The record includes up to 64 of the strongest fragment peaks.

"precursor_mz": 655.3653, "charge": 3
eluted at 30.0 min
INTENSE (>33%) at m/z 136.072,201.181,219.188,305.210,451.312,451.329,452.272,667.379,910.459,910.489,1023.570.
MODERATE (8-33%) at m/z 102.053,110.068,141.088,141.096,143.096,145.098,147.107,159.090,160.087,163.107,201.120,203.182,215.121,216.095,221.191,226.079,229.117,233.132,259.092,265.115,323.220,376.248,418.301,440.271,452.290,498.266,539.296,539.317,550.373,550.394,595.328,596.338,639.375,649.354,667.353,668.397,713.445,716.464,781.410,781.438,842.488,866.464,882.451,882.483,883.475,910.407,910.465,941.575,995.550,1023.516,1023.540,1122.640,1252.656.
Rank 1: (+304.21)-FSQNEIVEYVK(+304.21), 99%
Modified residues: an iTRAQ 8-plex tag on the N-terminus and an iTRAQ 8-plex tag on K11 | Stretches of unproven order: F1-S2
Assignments: 451.312: y1+ | 550.394: y2+ | 713.445: y3+ | 842.488: y4+ | 941.575: y5+ | 539.317: b2+ | 667.379: b3+ | 781.410: b4+ | 910.459: b5+ | 1023.540: b6+ | 639.375: a3+ | 995.550: a6+ | 649.354: parent-H2O+++

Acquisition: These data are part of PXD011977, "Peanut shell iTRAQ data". The analysed material came from Arachis hypogaea. Sample conditions: run type: fraction series; material: shell; extract: high-pH reversed-phase peptide fraction; itraq channels: mixed treatment conditions. The proteins underwent trypsin digestion. What were the spectra measured on? TripleTOF 5600.